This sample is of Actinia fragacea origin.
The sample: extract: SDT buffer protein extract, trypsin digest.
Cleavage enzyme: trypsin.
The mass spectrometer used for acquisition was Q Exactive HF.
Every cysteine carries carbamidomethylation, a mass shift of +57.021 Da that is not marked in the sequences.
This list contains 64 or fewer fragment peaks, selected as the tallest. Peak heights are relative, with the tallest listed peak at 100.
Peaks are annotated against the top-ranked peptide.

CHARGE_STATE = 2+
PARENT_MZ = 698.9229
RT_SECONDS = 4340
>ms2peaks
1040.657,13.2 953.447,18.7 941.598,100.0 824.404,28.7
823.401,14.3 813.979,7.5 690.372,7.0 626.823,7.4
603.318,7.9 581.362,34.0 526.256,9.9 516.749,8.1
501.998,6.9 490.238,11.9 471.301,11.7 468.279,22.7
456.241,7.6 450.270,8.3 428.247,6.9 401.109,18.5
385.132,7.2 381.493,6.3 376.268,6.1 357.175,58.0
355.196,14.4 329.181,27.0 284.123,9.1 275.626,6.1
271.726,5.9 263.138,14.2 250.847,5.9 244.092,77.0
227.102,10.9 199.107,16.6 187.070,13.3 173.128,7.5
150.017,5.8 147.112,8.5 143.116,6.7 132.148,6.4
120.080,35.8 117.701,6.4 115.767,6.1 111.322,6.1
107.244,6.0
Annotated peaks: 147.112 = y1 +K; 941.598 = y9; 471.301 = y9^2+; 1040.657 = y10 +V; 187.070 = b2 +DA; 244.092 = b3 +G; 357.175 = b4 +L; 456.241 = b5 +V; 329.181 = a4; 428.247 = a5; 355.196 = int(VPSA); 468.279 = int(PSAVL); 581.362 = int(PSAVLI)
Proposed peptides:
1) DAGLVPSAVLIITK [90%]
Mods: none
Monoisotopic mass: 1395.8337 Da
Precursor error: -1.8 ppm
Bond coverage: 5 of 13
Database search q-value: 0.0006
Observed mass: 1395.831 Da